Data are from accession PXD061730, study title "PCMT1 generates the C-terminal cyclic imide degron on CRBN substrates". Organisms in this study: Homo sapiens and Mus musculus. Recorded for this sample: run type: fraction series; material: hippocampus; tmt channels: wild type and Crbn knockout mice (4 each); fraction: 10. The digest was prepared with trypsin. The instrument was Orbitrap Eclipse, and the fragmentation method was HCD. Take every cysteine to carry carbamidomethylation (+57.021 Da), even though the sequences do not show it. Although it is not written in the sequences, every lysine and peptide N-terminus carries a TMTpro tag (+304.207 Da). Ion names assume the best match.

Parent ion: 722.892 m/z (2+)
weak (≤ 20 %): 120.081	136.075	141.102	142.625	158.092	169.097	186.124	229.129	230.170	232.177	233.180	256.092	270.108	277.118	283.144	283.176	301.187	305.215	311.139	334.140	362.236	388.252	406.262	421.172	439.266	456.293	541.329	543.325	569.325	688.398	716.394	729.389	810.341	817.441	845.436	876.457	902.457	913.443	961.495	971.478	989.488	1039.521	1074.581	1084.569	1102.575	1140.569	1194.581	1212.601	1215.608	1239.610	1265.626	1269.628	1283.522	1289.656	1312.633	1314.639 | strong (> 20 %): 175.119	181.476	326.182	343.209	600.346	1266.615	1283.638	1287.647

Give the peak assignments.
175.119 → y(1)
343.209 → y(3)
456.293 → y(4)
543.325 → y(5)
600.346 → y(6)
729.389 → y(7)
876.457 → y(8)
1039.521 → y(9)
406.262 → b(1)
569.325 → b(2)
716.394 → b(3)
845.436 → b(4)
902.457 → b(5)
989.488 → b(6)
1102.575 → b(7)
158.092 → y(1)-NH3
229.129 → y(2)-NH3
326.182 → y(3)-NH3
439.266 → y(4)-NH3
971.478 → b(6)-H2O
1084.569 → b(7)-H2O
541.329 → a(2)
688.398 → a(3)
817.441 → a(4)
961.495 → a(6)
1074.581 → a(7)
141.102 → int PA-CO
169.097 → int PA
277.118 → int FQ[Deamidated]
283.144 → int YF-CO
311.139 → int YF
334.140 → int FQ[Deamidated]G
421.172 → int FQ[Deamidated]GS
120.081 → immonium F
136.075 → immonium Y
305.215 → tag ion

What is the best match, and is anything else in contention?
  TYFQ[Deamidated]GSLPAR 99%

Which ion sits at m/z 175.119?
m/z 175.119 corresponds to y(1), i.e. the last residue (R), charge 1+.

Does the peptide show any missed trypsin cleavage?
No site was missed.